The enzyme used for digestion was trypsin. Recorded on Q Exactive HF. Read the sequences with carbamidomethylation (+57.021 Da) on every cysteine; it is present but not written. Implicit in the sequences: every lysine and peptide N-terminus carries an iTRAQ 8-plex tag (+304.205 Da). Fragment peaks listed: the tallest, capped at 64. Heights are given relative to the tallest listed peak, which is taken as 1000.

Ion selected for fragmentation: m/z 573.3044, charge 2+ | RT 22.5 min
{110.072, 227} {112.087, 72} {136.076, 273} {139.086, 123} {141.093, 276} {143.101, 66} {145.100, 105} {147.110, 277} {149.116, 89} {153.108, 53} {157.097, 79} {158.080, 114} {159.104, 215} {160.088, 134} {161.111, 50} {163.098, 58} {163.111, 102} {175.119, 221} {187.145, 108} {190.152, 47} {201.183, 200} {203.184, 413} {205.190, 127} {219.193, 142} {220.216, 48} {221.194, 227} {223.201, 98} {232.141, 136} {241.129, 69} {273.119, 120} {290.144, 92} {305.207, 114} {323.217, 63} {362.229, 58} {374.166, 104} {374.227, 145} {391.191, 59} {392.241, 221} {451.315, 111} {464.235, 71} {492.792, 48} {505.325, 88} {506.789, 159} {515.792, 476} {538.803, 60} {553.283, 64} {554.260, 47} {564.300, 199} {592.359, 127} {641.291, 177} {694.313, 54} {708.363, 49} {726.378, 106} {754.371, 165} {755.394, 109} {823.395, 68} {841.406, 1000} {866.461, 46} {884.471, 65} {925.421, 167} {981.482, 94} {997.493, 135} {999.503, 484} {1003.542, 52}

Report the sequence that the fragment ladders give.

Converting the precursor at m/z 573.3044 (2+) to neutral mass gives 1144.594 Da.

y fragments, read from the C-terminus, starting with one water and one proton (19.018):
y2 290.144: +271.126 = a gap that fits D + R (order open)
y3 391.191: +101.047 = T
y4 554.260: +163.069 = Y
y5 641.291: +87.031 = S
y6 754.371: +113.080 = L/I
Last y ion to whole peptide (MH+): 391.23 = S with the terminal +304.21

With a proton (1.007) as the starting point, the b ladder from the N-terminus reads:
b1 392.241: +391.234 = S with the terminal +304.21
b2 505.325: +113.084 = L/I
b3 592.359: +87.034 = S

Sequence with mass gaps: SLSYT<271.126>. L is written for L/I.

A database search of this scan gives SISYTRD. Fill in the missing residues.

- RD: calculated 271.128, observed 271.126
Total: 1144.603 Da calculated, 1144.594 Da from the precursor.

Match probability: 99%
Annotation: 136.076 = Imm-Y, 392.241 = b1, 564.300 = parent-H2O^2, 641.291 = y5, 754.371 = y6, 506.789 = b6^2, 592.359 = b3, 273.119 = y2-NH3, 374.166 = y3-NH3, 290.144 = y2, 505.325 = b2, 112.087 = Imm-R-NH3, 391.191 = y3, 554.260 = y4